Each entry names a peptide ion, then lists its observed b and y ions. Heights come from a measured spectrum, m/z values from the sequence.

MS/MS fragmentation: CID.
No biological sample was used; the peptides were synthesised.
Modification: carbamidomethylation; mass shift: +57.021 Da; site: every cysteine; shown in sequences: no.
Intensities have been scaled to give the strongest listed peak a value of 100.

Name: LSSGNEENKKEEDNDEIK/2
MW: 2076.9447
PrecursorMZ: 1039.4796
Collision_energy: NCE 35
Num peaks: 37
389.239 23 y3
459.220 4 b5
504.266 7 y4
560.262 2 y9(2+)
588.262 14 b6
608.794 4 b11(2+)
618.309 84 y5
624.309 4 y10(2+)
681.331 5 y11(2+)
717.305 11 b7
730.829 9 b13(2+)
733.336 39 y6
787.850 4 b14(2+)
810.373 9 y13(2+)
831.348 7 b8
845.364 36 b15(2+)
862.379 38 y7
867.395 4 y14(2+)
895.906 46 y15(2+)
909.885 45 b16(2+)
939.422 82 y16(2+)
959.443 46 b9
966.427 79 b17(2+)
991.421 100 y8
1087.538 45 b10
1119.516 80 y9
1216.580 46 b11
1247.611 27 y10
1345.623 45 b12
1361.654 39 y11
1460.650 93 b13
1490.697 25 y12
1574.693 5 b14
1619.740 12 y13
1689.720 54 b15
1733.782 4 y14
1818.762 5 b16

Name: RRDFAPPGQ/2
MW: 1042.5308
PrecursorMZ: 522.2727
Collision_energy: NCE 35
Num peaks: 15
204.098 2 y2
301.151 13 y3
313.210 6 b2
323.675 2 b5(2+)
372.201 8 b6(2+)
398.203 100 y4
420.727 4 b7(2+)
428.236 11 b3
449.238 22 b8(2+)
469.241 6 y5
575.305 4 b4
616.309 4 y6
646.342 19 b5
743.395 2 b6
897.469 3 b8

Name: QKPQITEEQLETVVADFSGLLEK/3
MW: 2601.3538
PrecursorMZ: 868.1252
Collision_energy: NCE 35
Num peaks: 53
276.155 4 y2
280.176 2 y5(2+)
354.214 3 b3
389.239 16 y3
397.226 3 y7(2+)
413.227 1 b7(2+)
454.740 4 y8(2+)
477.748 2 b8(2+)
482.272 3 b4
490.258 2 y9(2+)
502.324 10 y4
539.793 2 y10(2+)
541.777 4 b9(2+)
559.345 33 y5
589.327 8 y11(2+)
595.356 6 b5
598.320 20 b10(2+)
639.851 2 y12(2+)
646.377 17 y6
662.841 13 b11(2+)
696.404 7 b6
704.372 16 y13(2+)
713.365 22 b12(2+)
760.914 9 y14(2+)
762.899 52 b13(2+)
793.445 22 y7
812.433 61 b14(2+)
824.943 23 y15(2+)
825.446 45 b7
847.952 62 b15(2+)
889.465 2 y16(2+)
905.465 15 b16(2+)
908.472 49 y8
954.489 7 b8
979.509 81 y9
1004.510 11 y18(2+)
1022.515 24 b18(2+)
1051.026 17 b19(2+)
1078.578 100 y10
1082.548 4 b9
1107.568 35 b20(2+)
1125.081 3 y20(2+)
1164.110 22 b21(2+)
1173.607 6 y21(2+)
1177.646 14 y11
1195.632 1 b10
1228.631 32 b22(2+)
1237.655 6 y22(2+)
1278.694 11 y12
1324.674 2 b11
1407.737 3 y13
1623.859 2 b14
1648.879 2 y15

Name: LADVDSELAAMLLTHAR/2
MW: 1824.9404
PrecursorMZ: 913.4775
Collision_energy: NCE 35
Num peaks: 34
300.155 10 b3
383.215 24 y3
399.224 7 b4
456.758 1 y8(2+)
484.263 65 y4
492.276 3 y9(2+)
514.251 18 b5
597.347 61 y5
601.283 17 b6
613.340 9 y11(2+)
656.856 13 y12(2+)
710.431 66 y6
714.369 7 y13(2+)
730.325 23 b7
763.903 49 y14(2+)
790.903 16 b15(2+)
821.417 25 y15(2+)
826.422 14 b16(2+)
841.471 95 y7
843.409 26 b8
856.935 34 y16(2+)
983.545 100 y9
985.484 38 b10
1096.630 43 y10
1116.524 27 b11
1225.672 24 y11
1229.608 18 b12
1312.704 22 y12
1342.692 9 b13
1427.731 21 y13
1443.740 4 b14
1526.800 2 y14
1580.799 12 b15
1651.836 10 b16

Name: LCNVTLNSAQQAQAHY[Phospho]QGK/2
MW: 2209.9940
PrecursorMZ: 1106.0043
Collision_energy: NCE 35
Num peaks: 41
332.193 3 y3
388.165 10 b3
487.233 20 b4
555.740 1 y9(2+)
575.223 52 y4
588.281 6 b5
655.288 8 y11(2+)
698.804 7 y12(2+)
701.365 24 b6
712.281 56 y5
755.825 2 y13(2+)
783.319 72 y6
812.367 14 y14(2+)
815.408 17 b7
818.897 2 b15(2+)
862.891 27 y15(2+)
902.440 21 b8
911.377 8 y7
912.425 29 y16(2+)
940.411 10 b16(2+)
969.447 74 y17(2+)
973.477 19 b9
982.414 77 y8
1004.441 24 b17(2+)
1032.952 23 b18(2+)
1049.462 62 y18(2+)
1110.473 2 y9
1229.594 16 b11
1238.531 5 y10
1300.631 23 b12
1309.568 45 y11
1396.600 97 y12
1428.690 16 b13
1499.727 11 b14
1510.643 100 y13
1623.728 38 y14
1636.786 42 b15
1724.775 45 y15
1823.844 6 y16
1879.816 16 b16
1937.886 3 y17

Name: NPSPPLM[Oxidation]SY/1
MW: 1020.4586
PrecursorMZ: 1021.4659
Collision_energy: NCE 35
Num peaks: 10
416.149 3 y3
493.241 2 b5
529.233 4 y4
606.325 5 b6
626.285 5 y5
723.338 100 y6
753.360 5 b7
810.370 27 y7
840.392 9 b8
907.423 10 y8

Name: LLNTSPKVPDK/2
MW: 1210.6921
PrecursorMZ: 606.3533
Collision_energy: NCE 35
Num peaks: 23
227.175 7 b2
262.140 5 y2
341.218 16 b3
359.193 69 y3
385.724 5 y7(2+)
436.248 2 y8(2+)
442.266 9 b4
458.261 9 y4
475.787 9 b9(2+)
493.269 82 y9(2+)
529.298 11 b5
533.301 5 b10(2+)
549.811 29 y10(2+)
586.356 7 y5
626.351 2 b6
683.409 73 y6
754.446 7 b7
770.441 29 y7
853.514 100 b8
871.488 22 y8
950.567 11 b9
985.531 38 y9
1065.594 33 b10

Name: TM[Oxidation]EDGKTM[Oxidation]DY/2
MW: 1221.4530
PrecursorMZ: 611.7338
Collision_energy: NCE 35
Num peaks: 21
182.081 2 y1
249.090 35 b2
297.108 15 y2
378.133 14 b3
423.171 1 y7(2+)
444.144 6 y3
463.683 7 b8(2+)
493.160 18 b4
521.197 77 b9(2+)
545.191 19 y4
550.181 5 b5
561.210 14 y9(2+)
673.286 3 y5
678.276 16 b6
730.308 32 y6
779.324 6 b7
845.335 34 y7
926.359 21 b8
974.377 100 y8
1041.386 6 b9
1121.413 1 y9

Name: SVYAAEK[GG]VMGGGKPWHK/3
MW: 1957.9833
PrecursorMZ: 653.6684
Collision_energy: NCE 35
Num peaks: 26
235.629 4 y3(2+)
350.171 14 b3
405.224 4 y7(2+)
421.208 6 b4
433.735 8 y8(2+)
492.245 4 b5
499.255 8 y9(2+)
547.271 4 b9(2+)
548.790 6 y10(2+)
567.304 10 y4
604.292 4 b11(2+)
621.288 4 b6
632.803 8 b12(2+)
669.859 12 y11(2+)
696.851 4 b13(2+)
734.380 28 y12(2+)
769.898 34 y13(2+)
805.417 78 y14(2+)
809.442 4 y7
863.426 2 b7
866.463 8 y8
886.949 100 y15(2+)
906.946 16 b16(2+)
962.494 4 b8
997.504 2 y9
1093.535 4 b9

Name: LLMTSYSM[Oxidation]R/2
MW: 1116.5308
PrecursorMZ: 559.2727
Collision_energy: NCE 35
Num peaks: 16
175.119 1 y1
227.175 33 b2
322.154 4 y2
358.216 9 b3
409.186 14 y3
446.189 40 y7(2+)
459.264 16 b4
502.731 6 y8(2+)
546.296 8 b5
572.250 27 y4
659.282 38 y5
709.359 5 b6
760.329 69 y6
796.391 1 b7
891.370 100 y7
1004.454 2 y8

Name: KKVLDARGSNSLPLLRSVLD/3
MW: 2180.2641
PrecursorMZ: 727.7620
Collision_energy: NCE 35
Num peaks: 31
247.129 2 y2
257.197 2 b2
356.266 2 b3
456.779 12 y8(2+)
469.350 2 b4
535.309 3 b10(2+)
556.837 2 y10(2+)
578.825 4 b11(2+)
584.377 17 b5
589.330 3 y5
613.859 4 y11(2+)
635.367 65 b12(2+)
683.894 36 b13(2+)
685.886 14 y13(2+)
702.414 5 y6
740.436 2 b14(2+)
796.978 1 b15(2+)
799.455 80 y15(2+)
815.499 3 y7
856.968 16 y16(2+)
875.028 2 b16(2+)
912.551 58 y8
913.510 67 y17(2+)
918.544 1 b17(2+)
963.044 100 y18(2+)
968.079 10 b18(2+)
1024.621 4 b19(2+)
1025.635 3 y9
1027.092 64 y19(2+)
1112.667 1 y10
1269.727 5 b12